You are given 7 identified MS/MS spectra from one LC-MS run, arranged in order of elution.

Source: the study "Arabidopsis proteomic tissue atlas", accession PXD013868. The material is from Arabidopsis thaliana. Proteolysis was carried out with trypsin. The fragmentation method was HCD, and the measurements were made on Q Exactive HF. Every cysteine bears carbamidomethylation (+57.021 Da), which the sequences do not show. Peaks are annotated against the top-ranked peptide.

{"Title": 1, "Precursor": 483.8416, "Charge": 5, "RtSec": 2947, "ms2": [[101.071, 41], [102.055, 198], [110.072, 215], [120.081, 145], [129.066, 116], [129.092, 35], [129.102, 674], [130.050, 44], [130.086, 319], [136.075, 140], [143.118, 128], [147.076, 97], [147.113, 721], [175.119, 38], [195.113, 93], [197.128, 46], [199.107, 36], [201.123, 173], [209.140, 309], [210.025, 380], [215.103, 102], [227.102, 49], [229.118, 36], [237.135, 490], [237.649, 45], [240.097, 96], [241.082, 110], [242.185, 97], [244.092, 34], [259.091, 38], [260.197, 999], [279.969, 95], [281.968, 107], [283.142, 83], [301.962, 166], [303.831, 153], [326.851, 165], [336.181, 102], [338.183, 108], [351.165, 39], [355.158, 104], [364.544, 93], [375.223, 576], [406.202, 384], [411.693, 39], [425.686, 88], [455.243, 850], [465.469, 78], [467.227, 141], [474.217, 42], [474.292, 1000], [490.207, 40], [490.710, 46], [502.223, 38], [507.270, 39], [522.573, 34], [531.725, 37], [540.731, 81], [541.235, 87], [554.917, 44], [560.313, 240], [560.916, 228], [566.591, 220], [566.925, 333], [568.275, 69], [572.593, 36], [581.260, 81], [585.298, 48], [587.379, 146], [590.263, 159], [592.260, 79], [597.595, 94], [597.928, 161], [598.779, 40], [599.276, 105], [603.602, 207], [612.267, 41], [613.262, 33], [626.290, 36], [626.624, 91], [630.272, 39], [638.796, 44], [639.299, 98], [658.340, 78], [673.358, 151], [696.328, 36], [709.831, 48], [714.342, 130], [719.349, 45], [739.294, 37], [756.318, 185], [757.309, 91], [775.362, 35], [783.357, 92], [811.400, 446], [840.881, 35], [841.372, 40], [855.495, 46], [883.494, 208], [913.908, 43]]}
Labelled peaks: 474.292 -> y4 | 260.197 -> y2 | 147.113 -> y1 | 129.102 -> y1-H2O | 375.223 -> y3 | 566.925 -> b14 3+ | 130.086 -> y1-NH3 | 110.072 -> immonium H | 102.055 -> a1 | 590.263 -> b10-H2O 2+ | 587.379 -> y5 | 467.227 -> internal HETV | 241.082 -> b2-NH3 | 599.276 -> b10 2+ | 242.185 -> y2-H2O | 240.097 -> b2-H2O | 783.357 -> b13-H2O 2+ | 425.686 -> b7-H2O 2+ | 541.235 -> b9-H2O 2+ M+1 | 540.731 -> b9-H2O 2+ | 490.710 -> b8-H2O 2+ M+1 | 237.649 -> y4 2+ | 913.908 -> b15 2+ | 474.217 -> internal KDET | 612.267 -> b5-H2O | 101.071 -> immonium Q | 490.207 -> b8-H2O 2+ | 630.272 -> b5
Proposed peptide: EQKDETHETVKEEDQIVDIK with an M+2 precursor
Assignment confidence: high, 90%
Chemical formula: C101H165N27O41 | Intensity explained: 43% | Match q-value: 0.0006 | Precursor neutral mass: 2414.172 Da (M+2 peak)

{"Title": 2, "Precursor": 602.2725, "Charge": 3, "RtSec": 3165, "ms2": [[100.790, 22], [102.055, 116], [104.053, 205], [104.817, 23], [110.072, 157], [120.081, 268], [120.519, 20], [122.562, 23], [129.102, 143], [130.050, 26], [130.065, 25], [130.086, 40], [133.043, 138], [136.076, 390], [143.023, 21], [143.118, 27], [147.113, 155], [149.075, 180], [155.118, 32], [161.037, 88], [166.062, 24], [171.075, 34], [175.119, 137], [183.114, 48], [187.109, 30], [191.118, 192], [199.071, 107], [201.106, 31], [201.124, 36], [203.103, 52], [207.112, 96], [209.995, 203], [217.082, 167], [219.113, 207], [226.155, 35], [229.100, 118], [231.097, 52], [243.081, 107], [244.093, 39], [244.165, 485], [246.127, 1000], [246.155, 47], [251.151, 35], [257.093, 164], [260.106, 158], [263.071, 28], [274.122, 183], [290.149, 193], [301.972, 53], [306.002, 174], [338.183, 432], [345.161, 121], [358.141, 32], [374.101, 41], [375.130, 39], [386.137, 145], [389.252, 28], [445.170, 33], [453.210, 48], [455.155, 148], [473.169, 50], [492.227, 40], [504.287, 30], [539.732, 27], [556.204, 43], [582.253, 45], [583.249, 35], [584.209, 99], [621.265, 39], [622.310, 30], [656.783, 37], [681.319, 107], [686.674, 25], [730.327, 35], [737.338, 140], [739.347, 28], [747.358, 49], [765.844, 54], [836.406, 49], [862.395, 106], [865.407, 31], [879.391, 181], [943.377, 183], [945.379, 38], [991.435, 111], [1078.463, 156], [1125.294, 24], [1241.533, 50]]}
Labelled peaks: 246.127 -> a2 | 136.076 -> immonium Y | 120.081 -> immonium F | 290.149 -> internal AFA | 274.122 -> b2 | 1078.463 -> y9 | 147.113 -> y1 | 129.102 -> y1-H2O | 133.043 -> a1 | 345.161 -> b3 | 102.055 -> immonium E | 991.435 -> y8 | 862.395 -> y7 | 765.844 -> y13 2+ | 1241.533 -> y10 | 747.358 -> y6 | 453.210 -> internal AFAY | 130.086 -> y1-NH3 | 492.227 -> b4 | 621.265 -> y10 2+ | 656.783 -> y11 2+ | 730.327 -> y12 2+ | 504.287 -> y4 | 389.252 -> y3 | 539.732 -> y9 2+
Proposed peptide: CIAFAYSEDNEDNKK with an M+1 precursor
Assignment confidence: high, 90%
Chemical formula: C76H114N20O29S | Intensity explained: 38% | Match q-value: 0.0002 | Precursor neutral mass: 1803.796 Da (M+1 peak)

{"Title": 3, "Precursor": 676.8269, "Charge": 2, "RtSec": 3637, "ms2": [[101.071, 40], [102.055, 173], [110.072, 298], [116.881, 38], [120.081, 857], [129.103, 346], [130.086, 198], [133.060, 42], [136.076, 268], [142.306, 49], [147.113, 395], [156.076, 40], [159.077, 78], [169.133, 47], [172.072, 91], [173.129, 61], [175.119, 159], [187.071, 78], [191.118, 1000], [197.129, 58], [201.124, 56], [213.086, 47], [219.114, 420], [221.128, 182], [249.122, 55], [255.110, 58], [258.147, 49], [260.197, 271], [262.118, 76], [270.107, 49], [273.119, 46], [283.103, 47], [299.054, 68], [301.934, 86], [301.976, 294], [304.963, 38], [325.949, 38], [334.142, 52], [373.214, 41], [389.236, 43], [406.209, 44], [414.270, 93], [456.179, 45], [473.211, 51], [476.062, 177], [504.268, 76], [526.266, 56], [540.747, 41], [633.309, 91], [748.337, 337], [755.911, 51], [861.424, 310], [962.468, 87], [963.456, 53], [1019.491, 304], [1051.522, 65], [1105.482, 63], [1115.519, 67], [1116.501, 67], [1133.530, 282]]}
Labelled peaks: 191.118 -> a2 | 120.081 -> immonium F | 219.114 -> b2 | 147.113 -> y1 | 129.103 -> y1-H2O | 748.337 -> y6 | 861.424 -> y7 | 1019.491 -> y9 | 1133.530 -> y10 | 260.197 -> y2 | 130.086 -> y1-NH3 | 102.055 -> immonium E | 633.309 -> y5 | 172.072 -> internal NG | 962.468 -> y8 | 159.077 -> internal GT | 504.268 -> y4 | 262.118 -> internal FN | 1116.501 -> y10-NH3 | 1115.519 -> y10-H2O | 255.110 -> internal NGT-H2O | 473.211 -> b5-H2O | 273.119 -> internal NGT | 389.236 -> y3
Proposed peptide: AFNGTIDEDEIK with an M+1 precursor
Assignment confidence: very high, 99%
Chemical formula: C58H90N14O23 | Intensity explained: 66% | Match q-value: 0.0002 | Precursor neutral mass: 1351.639 Da (M+1 peak)

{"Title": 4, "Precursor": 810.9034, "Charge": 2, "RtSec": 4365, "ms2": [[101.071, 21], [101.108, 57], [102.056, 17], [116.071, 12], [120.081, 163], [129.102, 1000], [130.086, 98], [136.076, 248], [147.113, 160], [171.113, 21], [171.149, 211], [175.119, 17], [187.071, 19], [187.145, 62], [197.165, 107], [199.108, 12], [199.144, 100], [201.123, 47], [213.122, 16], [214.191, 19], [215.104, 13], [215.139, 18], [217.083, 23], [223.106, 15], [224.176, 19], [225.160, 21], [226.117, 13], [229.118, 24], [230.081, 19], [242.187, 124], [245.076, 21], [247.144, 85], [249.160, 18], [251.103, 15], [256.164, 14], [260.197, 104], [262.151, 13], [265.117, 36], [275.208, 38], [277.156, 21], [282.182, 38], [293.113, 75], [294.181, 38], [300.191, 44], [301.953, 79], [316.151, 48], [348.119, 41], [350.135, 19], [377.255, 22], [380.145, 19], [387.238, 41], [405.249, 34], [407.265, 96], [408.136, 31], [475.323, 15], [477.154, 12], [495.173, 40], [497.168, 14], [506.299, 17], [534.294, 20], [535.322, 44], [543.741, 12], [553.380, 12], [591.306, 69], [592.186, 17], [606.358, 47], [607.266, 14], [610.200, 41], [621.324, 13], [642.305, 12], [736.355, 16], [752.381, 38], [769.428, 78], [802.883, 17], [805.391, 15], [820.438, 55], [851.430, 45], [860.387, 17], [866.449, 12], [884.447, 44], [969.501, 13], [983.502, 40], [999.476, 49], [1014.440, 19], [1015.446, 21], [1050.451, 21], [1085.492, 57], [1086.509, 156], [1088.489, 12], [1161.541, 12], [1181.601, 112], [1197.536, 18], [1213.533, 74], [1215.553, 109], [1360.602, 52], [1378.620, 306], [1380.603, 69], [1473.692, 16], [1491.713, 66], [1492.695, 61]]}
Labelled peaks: 129.102 -> y1-H2O | 1378.620 -> y11 | 136.076 -> immonium Y | 120.081 -> immonium F | 147.113 -> y1 | 1086.509 -> y9 | 242.187 -> b2 | 1215.553 -> y10 | 260.197 -> y2 | 130.086 -> y1-NH3 | 407.265 -> y3 | 769.428 -> y6 | 293.113 -> internal YE | 1213.533 -> b10 | 1491.713 -> y12 | 101.108 -> a1 | 1085.492 -> b9 | 1360.602 -> b11 | 999.476 -> y8 | 606.358 -> y5 | 884.447 -> y7 | 535.322 -> y4 | 387.238 -> b3-H2O | 495.173 -> internal YESD | 265.117 -> internal YE-CO | 405.249 -> b3 | 217.083 -> internal ES | 377.255 -> a3 | 101.071 -> immonium Q | 277.156 -> internal IY | 225.160 -> b2-NH3 | 1015.446 -> b8 M+1 | 534.294 -> b4 | 380.145 -> internal YES | 214.191 -> a2 | 350.135 -> internal DYA | 224.176 -> b2-H2O | 1014.440 -> b8 | 249.160 -> internal IY-CO | 1197.536 -> y10-H2O | 506.299 -> a4 | 102.056 -> immonium E | 1473.692 -> b12 | 736.355 -> b6 | 607.266 -> b10 2+ | 621.324 -> b5 | 866.449 -> y7-H2O
Proposed peptide: KIYESDDYAQFLK with an M+1 precursor
Assignment confidence: very high, 99%
Chemical formula: C75H110N16O24 | Intensity explained: 66% | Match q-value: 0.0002 | Precursor neutral mass: 1619.792 Da (M+1 peak)

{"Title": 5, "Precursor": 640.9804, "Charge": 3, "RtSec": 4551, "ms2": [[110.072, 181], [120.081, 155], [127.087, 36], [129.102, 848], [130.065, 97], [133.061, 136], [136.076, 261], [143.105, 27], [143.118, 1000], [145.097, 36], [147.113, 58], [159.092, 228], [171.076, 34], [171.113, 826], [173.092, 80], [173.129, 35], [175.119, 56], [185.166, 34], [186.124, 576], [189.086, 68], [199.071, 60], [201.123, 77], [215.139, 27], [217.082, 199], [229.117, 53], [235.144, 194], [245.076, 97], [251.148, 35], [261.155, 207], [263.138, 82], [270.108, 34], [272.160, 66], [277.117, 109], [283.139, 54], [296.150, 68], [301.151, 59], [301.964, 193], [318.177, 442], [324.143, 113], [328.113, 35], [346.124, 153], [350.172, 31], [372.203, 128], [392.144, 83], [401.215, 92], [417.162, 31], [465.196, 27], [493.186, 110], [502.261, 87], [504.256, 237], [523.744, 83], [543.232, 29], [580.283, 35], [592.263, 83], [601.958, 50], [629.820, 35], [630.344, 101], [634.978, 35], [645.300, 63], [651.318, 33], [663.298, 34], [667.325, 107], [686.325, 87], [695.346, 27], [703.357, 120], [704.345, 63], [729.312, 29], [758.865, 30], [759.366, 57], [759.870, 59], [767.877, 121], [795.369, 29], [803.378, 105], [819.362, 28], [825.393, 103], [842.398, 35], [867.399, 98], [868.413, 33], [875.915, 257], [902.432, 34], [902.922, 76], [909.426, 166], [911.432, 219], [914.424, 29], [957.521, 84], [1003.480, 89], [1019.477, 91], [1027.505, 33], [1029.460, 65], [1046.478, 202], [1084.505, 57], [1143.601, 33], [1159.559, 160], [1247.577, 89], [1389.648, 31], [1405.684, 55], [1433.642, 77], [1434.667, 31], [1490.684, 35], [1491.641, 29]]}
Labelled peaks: 143.118 -> a2 | 171.113 -> b2 | 186.124 -> internal GK | 318.177 -> y3 | 136.076 -> immonium Y | 875.915 -> y14 2+ | 504.256 -> y4 | 159.092 -> immonium W | 911.432 -> y15 2+ | 261.155 -> y2 | 1046.478 -> y8 | 217.082 -> internal TD | 110.072 -> immonium H | 909.426 -> y7 | 1159.559 -> y9 | 120.081 -> immonium F | 346.124 -> internal TDE | 133.061 -> y1 | 372.203 -> internal WGK | 767.877 -> y12 2+ | 703.357 -> y11 2+ | 277.117 -> internal EF | 667.325 -> y5 | 825.393 -> y13 2+ | 867.399 -> y14-NH3 2+ | 245.076 -> internal DE | 523.744 -> y8 2+ | 392.144 -> internal DEF | 173.092 -> internal AT | 902.922 -> y15-NH3 2+ | 189.086 -> internal TD-CO | 272.160 -> b3 | 1029.460 -> y8-NH3 | 199.071 -> internal TD-H2O | 759.870 -> y12-NH3 2+ M+1 | 301.151 -> y3-NH3 | 759.366 -> y12-NH3 2+ | 1405.684 -> y11 | 145.097 -> internal AT-CO | 629.820 -> y10 2+ | 251.148 -> internal LH | 328.113 -> internal TDE-H2O | 634.978 -> parent-H2O 3+ | 580.283 -> y9 2+ | 902.432 -> y15-H2O 2+ | 663.298 -> b6 | 417.162 -> internal ATDE | 758.865 -> y12-H2O 2+ | 543.232 -> internal HNQY | 795.369 -> y6
Proposed peptide: VATDEFVLHNQYWGKN
Assignment confidence: very high, 99%
Chemical formula: C88H125N23O26 | Intensity explained: 66% | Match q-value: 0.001 | Precursor neutral mass: 1919.919 Da

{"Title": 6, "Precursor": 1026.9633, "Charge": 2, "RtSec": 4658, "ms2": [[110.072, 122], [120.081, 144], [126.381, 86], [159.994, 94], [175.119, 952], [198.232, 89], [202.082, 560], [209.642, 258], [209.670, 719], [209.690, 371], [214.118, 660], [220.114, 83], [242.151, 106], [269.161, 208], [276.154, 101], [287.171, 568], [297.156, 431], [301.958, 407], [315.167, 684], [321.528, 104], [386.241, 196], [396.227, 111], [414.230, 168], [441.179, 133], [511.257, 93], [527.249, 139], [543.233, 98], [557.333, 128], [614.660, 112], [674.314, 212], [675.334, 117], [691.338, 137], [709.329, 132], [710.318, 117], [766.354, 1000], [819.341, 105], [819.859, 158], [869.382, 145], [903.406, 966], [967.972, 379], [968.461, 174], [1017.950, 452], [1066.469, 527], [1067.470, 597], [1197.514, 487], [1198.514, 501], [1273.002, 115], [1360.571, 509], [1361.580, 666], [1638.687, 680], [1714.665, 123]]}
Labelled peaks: 766.354 -> y7 | 903.406 -> y8 | 175.119 -> y1 | 315.167 -> b4 | 1361.580 -> y11 M+1 | 214.118 -> internal VN | 1067.470 -> y9 M+1 | 287.171 -> a4 | 202.082 -> b3 | 1066.469 -> y9 | 1360.571 -> y11 | 1198.514 -> y10 M+1 | 1197.514 -> y10 | 297.156 -> b4-H2O | 674.314 -> b7-NH3 | 386.241 -> a5 | 414.230 -> b5 | 120.081 -> immonium F | 691.338 -> b7 | 441.179 -> internal NYY | 709.329 -> y6 | 110.072 -> immonium H | 396.227 -> b5-H2O | 819.341 -> y13 2+ | 511.257 -> b6-NH3
Proposed peptide: GGSLVNYYMYHGGTNFDR with an M+2 precursor
Assignment confidence: very high, 98%
Chemical formula: C91H127N25O28S | Intensity explained: 66% | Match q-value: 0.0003 | Precursor neutral mass: 2051.912 Da (M+2 peak)

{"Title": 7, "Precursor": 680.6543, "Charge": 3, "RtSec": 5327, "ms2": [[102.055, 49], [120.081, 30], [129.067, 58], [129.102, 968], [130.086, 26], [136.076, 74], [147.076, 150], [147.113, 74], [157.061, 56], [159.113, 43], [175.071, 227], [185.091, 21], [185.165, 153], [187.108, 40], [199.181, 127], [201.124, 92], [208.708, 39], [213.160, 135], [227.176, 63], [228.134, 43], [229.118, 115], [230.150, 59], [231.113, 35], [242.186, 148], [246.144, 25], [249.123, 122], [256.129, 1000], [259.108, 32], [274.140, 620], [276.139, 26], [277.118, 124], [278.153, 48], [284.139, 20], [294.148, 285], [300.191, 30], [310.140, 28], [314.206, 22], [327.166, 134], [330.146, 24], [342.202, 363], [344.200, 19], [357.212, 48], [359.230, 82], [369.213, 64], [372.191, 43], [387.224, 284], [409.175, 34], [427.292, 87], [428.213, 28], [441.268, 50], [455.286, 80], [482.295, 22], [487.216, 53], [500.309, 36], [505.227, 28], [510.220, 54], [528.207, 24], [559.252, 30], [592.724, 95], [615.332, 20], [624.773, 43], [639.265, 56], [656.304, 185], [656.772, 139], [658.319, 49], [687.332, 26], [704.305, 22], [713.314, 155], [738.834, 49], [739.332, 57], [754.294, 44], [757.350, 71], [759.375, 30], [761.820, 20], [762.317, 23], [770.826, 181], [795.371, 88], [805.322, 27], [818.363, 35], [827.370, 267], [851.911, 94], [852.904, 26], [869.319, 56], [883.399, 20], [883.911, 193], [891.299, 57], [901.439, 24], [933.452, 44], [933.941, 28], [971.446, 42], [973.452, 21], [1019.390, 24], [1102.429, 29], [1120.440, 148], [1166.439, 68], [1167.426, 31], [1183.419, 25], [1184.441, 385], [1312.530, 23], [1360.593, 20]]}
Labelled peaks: 256.129 -> b3-H2O | 129.102 -> y1-H2O | 274.140 -> b3 | 1184.441 -> y9 | 342.202 -> internal LID | 294.148 -> y2 | 387.224 -> b4 | 827.370 -> y13 2+ | 175.071 -> b2 | 883.911 -> y14 2+ | 770.826 -> y12 2+ | 713.314 -> y11 2+ | 185.165 -> internal VL-CO | 147.076 -> a2 | 242.186 -> internal IK | 1120.440 -> y9-CH4SO | 656.772 -> y10 2+ | 213.160 -> internal VL | 199.181 -> internal LI-CO | 277.118 -> y2-NH3 | 229.118 -> internal ID | 592.724 -> y9 2+ | 851.911 -> y14-CH4SO 2+ | 201.124 -> internal ID-CO | 795.371 -> y13-CH4SO 2+ | 359.230 -> a4 | 455.286 -> internal LIDI | 147.113 -> y1 | 757.350 -> b13-NH3 2+ | 1166.439 -> y9-H2O | 369.213 -> b4-H2O | 227.176 -> internal LI | 230.150 -> y2-CH4SO | 639.265 -> y5 | 869.319 -> y7 | 157.061 -> b2-H2O | 510.220 -> y4 | 441.268 -> internal VLID | 102.055 -> immonium E | 357.212 -> internal DIK | 933.452 -> y15 2+ | 754.294 -> y6 | 624.773 -> y10-CH4SO 2+ | 159.113 -> internal SV-CO | 187.108 -> internal SV | 500.309 -> b5 | 818.363 -> y13-H2O 2+ | 409.175 -> y3 | 300.191 -> internal SVL | 559.252 -> internal KPW(diox)D | 805.322 -> y7-CH4SO | 130.086 -> y1-NH3 | 276.139 -> y2-H2O | 246.144 -> a3 | 1312.530 -> y10 | 762.317 -> y12-NH3 2+ | 482.295 -> b5-H2O | 704.305 -> y11-H2O 2+ | 761.820 -> y12-H2O 2+ | 615.332 -> b6
Proposed peptide: SSVLIDIKPW(diox)DDETDM(ox)K
Assignment confidence: high, 85%
Chemical formula: C87H138N20O34S | Intensity explained: 82% | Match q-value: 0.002 | Precursor neutral mass: 2038.941 Da